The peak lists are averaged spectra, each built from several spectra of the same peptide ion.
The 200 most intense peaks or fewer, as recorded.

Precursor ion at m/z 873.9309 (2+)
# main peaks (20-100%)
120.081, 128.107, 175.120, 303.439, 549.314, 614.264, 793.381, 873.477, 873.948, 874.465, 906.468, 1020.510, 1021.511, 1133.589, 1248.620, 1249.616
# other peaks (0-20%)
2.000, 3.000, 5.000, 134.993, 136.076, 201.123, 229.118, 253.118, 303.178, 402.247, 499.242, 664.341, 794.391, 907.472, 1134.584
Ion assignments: imm(F) 120.081; a1 128.107; y1 175.120; internal DI-CO 201.123; internal DI 229.118; b2-H2O 253.118; y2 303.178; y3 402.247; b4 499.242; y4 549.314; b5 614.264; y5 664.341; y6 793.381; y6+i 794.391; y7 906.468; y7+i 907.472; y8 1020.510; y8+i 1021.511; y9 1133.589; y9+i 1134.584; y10 1248.620; y10+i 1249.616
Likeliest peptide: [+42.0106]-IDDIDLNLEDFVQR
Certainty: 0.99
Matched intensity: 64%
Bond coverage: 10 of 13
Species: Escherichia coli

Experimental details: Taxon: Escherichia coli. The data were collected using HCD fragmentation.